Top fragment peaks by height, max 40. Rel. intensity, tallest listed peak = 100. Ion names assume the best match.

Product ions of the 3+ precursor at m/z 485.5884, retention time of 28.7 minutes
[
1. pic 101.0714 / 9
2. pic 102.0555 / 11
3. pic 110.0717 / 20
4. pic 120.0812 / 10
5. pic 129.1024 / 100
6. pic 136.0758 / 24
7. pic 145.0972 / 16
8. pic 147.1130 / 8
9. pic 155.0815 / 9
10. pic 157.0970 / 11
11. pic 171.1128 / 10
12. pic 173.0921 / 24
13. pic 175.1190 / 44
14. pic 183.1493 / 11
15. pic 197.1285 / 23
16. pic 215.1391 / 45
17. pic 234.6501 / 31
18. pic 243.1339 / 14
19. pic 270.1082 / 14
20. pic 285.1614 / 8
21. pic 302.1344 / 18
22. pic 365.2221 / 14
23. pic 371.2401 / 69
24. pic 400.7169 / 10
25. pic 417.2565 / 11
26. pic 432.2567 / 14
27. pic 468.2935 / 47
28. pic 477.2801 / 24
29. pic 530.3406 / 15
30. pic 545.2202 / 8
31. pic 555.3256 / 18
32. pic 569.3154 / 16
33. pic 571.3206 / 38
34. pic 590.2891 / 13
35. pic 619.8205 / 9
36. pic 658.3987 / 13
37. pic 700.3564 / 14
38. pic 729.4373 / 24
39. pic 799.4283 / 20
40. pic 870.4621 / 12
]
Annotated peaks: 175.1190 [y1], 371.2401 [y3], 468.2935 [y4], 234.6501 [y4 2+], 555.3256 [y5], 243.1339 [b2], 102.0555 [a1], 215.1391 [a2]
Best match: ELLKDEGDSPPVR - high
Modified residues: none
Chemical formula: C62H103N17O23
Monoisotopic mass: 1453.7413 Da
Error: +1.4 ppm
Share of listed intensity explained: 33%
Backbone bonds with an ion: 5 of 12
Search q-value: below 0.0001

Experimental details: The sample is from Myxococcus xanthus DK 1622. Sample details: strain: DK1622 derivative. The sample was digested using trypsin. Mass spectrometer used: Q Exactive.